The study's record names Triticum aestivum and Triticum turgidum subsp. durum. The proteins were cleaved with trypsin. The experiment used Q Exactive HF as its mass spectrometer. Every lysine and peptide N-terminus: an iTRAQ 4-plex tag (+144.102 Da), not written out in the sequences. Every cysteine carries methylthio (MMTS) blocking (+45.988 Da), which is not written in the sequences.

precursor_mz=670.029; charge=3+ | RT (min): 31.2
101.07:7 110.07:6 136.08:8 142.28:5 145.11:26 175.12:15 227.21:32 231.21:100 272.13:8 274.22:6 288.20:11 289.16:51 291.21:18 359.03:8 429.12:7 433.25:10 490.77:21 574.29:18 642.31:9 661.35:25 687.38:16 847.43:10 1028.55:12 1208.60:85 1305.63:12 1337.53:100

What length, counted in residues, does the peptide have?
15 residues long.

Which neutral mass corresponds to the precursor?
Mass (neutral) 2007.065 Da, computed as (m/z − 1.00728) × 3.

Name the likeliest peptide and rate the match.
GLYKDDNNLLVADNR
Certainty: secure

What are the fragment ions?
136.08 → imm(Y)
145.11 → cleaved tag
175.12 → y1
272.13 → y2-NH3
289.16 → y2
433.25 → b5²⁺
490.77 → b6²⁺
574.29 → y5
661.35 → b9²⁺
687.38 → y6
847.43 → y13²⁺
1028.55 → y9
1208.60 → b8

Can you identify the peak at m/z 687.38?
The annotation at m/z 687.38 is y6, which stands for the last 6 residues (LVADNR), charge 1+.